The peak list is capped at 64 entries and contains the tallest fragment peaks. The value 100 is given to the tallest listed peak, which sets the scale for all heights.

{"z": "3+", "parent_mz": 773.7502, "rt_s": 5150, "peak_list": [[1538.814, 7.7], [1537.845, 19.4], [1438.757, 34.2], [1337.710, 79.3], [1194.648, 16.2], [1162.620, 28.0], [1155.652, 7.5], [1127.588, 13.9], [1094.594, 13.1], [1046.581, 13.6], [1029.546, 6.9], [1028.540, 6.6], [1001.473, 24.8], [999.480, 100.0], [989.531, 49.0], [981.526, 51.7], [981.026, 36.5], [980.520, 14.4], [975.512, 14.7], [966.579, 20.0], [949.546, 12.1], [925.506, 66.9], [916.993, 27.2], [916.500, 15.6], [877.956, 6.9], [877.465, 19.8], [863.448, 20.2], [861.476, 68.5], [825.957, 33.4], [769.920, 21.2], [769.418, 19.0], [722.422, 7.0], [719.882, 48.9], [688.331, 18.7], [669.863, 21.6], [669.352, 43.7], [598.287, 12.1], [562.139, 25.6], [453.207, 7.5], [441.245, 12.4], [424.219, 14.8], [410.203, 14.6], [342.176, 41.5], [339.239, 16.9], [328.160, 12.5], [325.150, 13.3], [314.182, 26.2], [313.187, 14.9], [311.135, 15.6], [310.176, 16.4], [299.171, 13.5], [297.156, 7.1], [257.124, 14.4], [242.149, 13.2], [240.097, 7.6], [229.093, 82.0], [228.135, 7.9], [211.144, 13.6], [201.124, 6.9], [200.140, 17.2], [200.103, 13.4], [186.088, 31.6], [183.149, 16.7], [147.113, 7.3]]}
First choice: (carb)-ANLQQAIVTPLKPVDNTYYK [very strong, 99%]
Modifications: carbamylation on the N-terminus
Precursor mass error: +0.7 ppm
Share of listed intensity explained: 74%
Species: Homo sapiens
Observed mass: 2318.229 Da
Explained peaks: y1 147.113 | y2 310.176 | y5 688.331 | y8 999.480 | y11 1337.710 | y11++ 669.352 | y12 1438.757 | y12++ 719.882 | y13++ 769.418 | y14++ 825.957 | y15++ 861.476 | y16++ 925.506 | y17++ 989.531 | b2 229.093 | b3 342.176 | b5 598.287 | y16-H2O++ 916.500 | y16-NH3++ 916.993 | y17-H2O++ 980.520 | y17-NH3++ 981.026 | y19-NH3++ 1094.594 | b3-NH3 325.150 | b4-NH3 453.207 | a3 314.182 | PL-CO internal 183.149 | QA internal 200.103 | NL-CO internal 200.140 | VT internal 201.124 | PL internal 211.144 | NL internal 228.135 | LQ internal 242.149 | QQ internal 257.124 | QAI internal 313.187 | QQA internal 328.160 | PLK internal 339.239 | LQQA internal 441.245 | y13++ iso1 769.920 | y17-NH3++ iso1 981.526

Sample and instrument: The biological source of the sample is Homo sapiens. The protein sample was treated with trypsin for digestion. The fragmentation method was HCD.